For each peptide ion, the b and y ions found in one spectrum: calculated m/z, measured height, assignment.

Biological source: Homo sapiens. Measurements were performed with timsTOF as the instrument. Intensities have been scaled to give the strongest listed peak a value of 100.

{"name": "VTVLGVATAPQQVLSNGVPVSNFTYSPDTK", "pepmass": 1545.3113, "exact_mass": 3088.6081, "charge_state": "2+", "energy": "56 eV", "peaks": [[460.24,44,"y4"],[547.27,34,"y5"],[569.37,33,"b6"],[640.40,19,"b7"],[710.34,35,"y6"],[741.45,34,"b8"],[812.49,75,"b9"],[1072.49,49,"y9"],[1159.53,32,"y10"],[1264.73,100,"b13"],[1355.65,54,"y12"],[1377.81,61,"b14"],[1464.84,23,"b15"]]}

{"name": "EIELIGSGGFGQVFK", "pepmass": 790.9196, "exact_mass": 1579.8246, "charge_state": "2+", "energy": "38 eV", "peaks": [[243.13,4,"b2"],[294.18,8,"y2"],[372.18,44,"b3"],[393.25,11,"y3"],[485.26,54,"b4"],[521.31,5,"y4"],[578.33,4,"y5"],[598.34,10,"b5"],[655.37,11,"b6"],[725.40,5,"y6"],[742.40,5,"b7"],[782.42,9,"y7"],[799.42,4,"b8"],[839.44,15,"y8"],[926.47,20,"y9"],[983.49,100,"y10"],[1003.51,4,"b10"],[1096.58,15,"y11"],[1188.59,3,"b12"],[1209.66,6,"y12"],[1287.66,2,"b13"],[1338.71,7,"y13"]]}

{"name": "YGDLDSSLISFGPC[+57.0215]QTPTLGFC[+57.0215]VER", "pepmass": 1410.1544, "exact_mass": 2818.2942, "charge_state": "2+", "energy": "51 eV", "peaks": [[564.23,65,"b5"],[651.26,68,"b6"],[738.29,100,"b7"],[767.35,43,"y6"],[964.46,43,"b9"],[1051.49,34,"b10"],[1198.56,47,"b11"]]}

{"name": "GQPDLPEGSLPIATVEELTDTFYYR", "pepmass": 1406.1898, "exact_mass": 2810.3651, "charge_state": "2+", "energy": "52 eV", "peaks": [[338.18,54,"y2"],[501.25,100,"y3"],[511.25,86,"b5"],[648.31,86,"y4"],[749.36,52,"y5"],[794.37,61,"b8"],[864.39,71,"y6"],[994.48,57,"b10"],[1078.52,25,"y8"],[1204.62,76,"b12"],[1207.56,46,"y9"]]}

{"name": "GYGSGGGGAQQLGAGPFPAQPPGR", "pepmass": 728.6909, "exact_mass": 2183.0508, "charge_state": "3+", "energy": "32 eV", "peaks": [[329.19,82,"y3"],[361.70,92,"y7++"],[365.15,40,"b4"],[426.25,27,"y4"],[483.76,79,"y9++"],[512.27,100,"y10++"],[554.30,65,"y5"],[632.84,81,"y13++"],[722.39,70,"y7"],[792.33,48,"b10"],[869.46,43,"y8"],[920.39,41,"b11"],[966.52,45,"y9"],[982.49,50,"y22++"],[1023.54,37,"y10"],[1033.47,23,"b12"],[1094.57,26,"y11"],[1161.53,45,"b14"]]}

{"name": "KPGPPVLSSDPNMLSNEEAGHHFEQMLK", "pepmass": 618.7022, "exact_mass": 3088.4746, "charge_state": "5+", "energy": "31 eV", "peaks": [[283.18,69,"b3"],[345.22,80,"b7++"],[380.23,49,"b4"],[391.24,45,"y3"],[466.74,77,"y7++"],[489.77,77,"b10++"],[519.30,64,"y4"],[538.29,54,"b11++"],[563.78,80,"y9++"],[576.35,100,"b6"],[595.31,40,"b12++"],[599.30,59,"y10++"],[648.34,56,"y5"],[663.82,57,"y11++"],[689.43,51,"b7"],[776.47,30,"b8"],[785.36,75,"y13++"],[795.41,15,"y6"],[828.88,34,"y14++"],[885.42,28,"y15++"],[932.47,52,"y7"],[950.94,83,"y16++"],[978.53,42,"b10"],[982.48,28,"b19++"],[1056.49,65,"y18++"],[1069.52,35,"y8"],[1189.62,39,"b12"],[1197.58,25,"y10"]]}

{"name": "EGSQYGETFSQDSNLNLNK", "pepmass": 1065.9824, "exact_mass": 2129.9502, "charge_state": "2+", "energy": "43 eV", "peaks": [[374.24,57,"y3"],[488.28,48,"y4"],[565.23,91,"b5"],[715.41,84,"y6"],[802.44,43,"y7"],[1045.53,29,"y9"],[1132.56,40,"y10"],[1380.68,26,"y12"],[1416.56,100,"b13"]]}

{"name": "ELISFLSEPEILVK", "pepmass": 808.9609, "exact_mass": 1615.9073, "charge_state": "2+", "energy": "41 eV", "peaks": [[243.13,40,"b2"],[246.18,18,"y2"],[356.22,27,"b3"],[359.27,24,"y3"],[443.25,23,"b4"],[472.35,28,"y4"],[590.32,59,"b5"],[698.44,35,"y6"],[703.40,39,"b6"],[790.43,13,"b7"],[827.49,39,"y7"],[914.52,100,"y8"],[919.48,18,"b8"],[1016.53,20,"b9"],[1027.60,18,"y9"],[1174.67,24,"y10"],[1261.70,38,"y11"],[1374.79,25,"y12"]]}

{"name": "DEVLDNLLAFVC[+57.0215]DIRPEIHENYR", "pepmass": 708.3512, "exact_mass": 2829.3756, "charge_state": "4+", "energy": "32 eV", "peaks": [[245.08,62,"b2"],[344.15,85,"b3"],[572.26,61,"b5"],[799.38,31,"b7"],[850.91,54,"y13++"],[924.45,62,"y14++"],[959.97,100,"y15++"],[960.45,64,"y7"],[983.50,62,"b9"],[1016.51,30,"y16++"],[1057.51,90,"y8"],[1130.57,31,"b10"],[1326.69,19,"y10"]]}